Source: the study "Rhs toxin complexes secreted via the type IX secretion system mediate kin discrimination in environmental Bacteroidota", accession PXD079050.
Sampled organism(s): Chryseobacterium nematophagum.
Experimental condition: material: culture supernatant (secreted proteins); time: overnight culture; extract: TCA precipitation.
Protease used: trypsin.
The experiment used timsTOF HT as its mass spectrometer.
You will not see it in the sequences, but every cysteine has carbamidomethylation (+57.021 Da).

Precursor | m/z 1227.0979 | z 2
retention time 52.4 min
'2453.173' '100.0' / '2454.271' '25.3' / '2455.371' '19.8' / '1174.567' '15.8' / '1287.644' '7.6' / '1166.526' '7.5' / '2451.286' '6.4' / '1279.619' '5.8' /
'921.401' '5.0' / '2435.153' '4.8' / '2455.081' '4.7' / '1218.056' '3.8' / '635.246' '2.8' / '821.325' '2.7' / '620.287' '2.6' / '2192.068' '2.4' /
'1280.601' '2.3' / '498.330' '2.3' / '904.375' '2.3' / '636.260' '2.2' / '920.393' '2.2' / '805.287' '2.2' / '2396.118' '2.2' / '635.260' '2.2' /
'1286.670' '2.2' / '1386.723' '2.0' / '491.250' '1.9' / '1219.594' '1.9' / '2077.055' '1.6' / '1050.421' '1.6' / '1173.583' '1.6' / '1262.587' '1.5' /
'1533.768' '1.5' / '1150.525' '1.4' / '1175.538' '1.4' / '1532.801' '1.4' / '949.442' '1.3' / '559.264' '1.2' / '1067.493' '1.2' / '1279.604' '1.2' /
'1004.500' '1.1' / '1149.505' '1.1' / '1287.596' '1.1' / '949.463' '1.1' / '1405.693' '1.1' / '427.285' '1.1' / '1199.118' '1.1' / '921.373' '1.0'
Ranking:
1) FNNQMGEVFVLPQSELQ[+0.9840]ENTK - 90%
2) FNNQMGEVFVLPQSELQEN[+0.9840]TK - 10%
These differ only in where the modification sits.
Molecular formula: C107H165N27O37S
Theoretical neutral mass: 2452.1580 Da
Precursor mass error: +9.5 ppm
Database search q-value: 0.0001
Protein match: Tryptophan--tRNA ligase (trpS, A0A3M7TCQ5)
Protein's organism: Chryseobacterium nematophagum
Neutral mass: 2452.181 Da
Annotated peaks (best match): 491.250 [y4+] | 620.287 [y5+] | 635.260 [b5+] | 821.325 [b7+] | 920.393 [b8+] | 949.442 [y8+] | 1050.421 [b9-NH3+] | 1149.505 [b10-NH3+] | 1166.526 [b10+] | 1174.567 [y10+] | 1262.587 [b11-NH3+] | 1279.619 [b11+] | 1287.644 [y11+] | 1386.723 [y12+] | 1533.768 [y13+] | 2192.068 [y19+] | 2453.173 [precursor+]